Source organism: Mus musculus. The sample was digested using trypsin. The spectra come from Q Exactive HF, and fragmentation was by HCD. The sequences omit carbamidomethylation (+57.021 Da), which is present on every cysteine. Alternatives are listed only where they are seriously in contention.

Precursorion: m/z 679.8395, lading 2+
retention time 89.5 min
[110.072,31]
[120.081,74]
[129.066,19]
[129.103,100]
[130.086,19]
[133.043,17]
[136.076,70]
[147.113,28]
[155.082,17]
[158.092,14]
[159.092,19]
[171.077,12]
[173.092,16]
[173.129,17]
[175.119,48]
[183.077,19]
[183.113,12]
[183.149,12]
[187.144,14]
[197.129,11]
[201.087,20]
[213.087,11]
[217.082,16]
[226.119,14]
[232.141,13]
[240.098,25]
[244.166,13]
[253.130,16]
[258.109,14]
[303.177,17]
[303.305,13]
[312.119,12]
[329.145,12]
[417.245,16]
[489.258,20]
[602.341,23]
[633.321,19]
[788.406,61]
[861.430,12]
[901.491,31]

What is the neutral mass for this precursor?
1357.664 Da [(m/z − 1.00728) × 2].

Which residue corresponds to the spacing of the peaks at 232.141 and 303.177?
The match is alanine (A): gap 71.036, residue mass 71.037.

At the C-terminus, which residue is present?
The residue is arginine (R).

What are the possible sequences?
- EAEQLGELWAGR (confidence 99%)

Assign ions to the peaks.
175.12 is y1 | 232.14 is y2 | 303.18 is y3 | 489.26 is y4 | 602.34 is y5 | 788.41 is y7 | 901.49 is y8 | 201.09 is b2 | 158.09 is y1-NH3 | 183.08 is b2-H2O | 312.12 is b3-H2O | 173.09 is a2 | 329.15 is int AEQ | 159.09 is imm(W)

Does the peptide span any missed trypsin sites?
There are none.

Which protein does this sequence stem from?
Uncharacterized protein C2orf81 homolog (Q9DAQ4), residues 467 to 478.

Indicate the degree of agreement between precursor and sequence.
The m/z should be 679.8386 in theory, so the error is +1.3 ppm.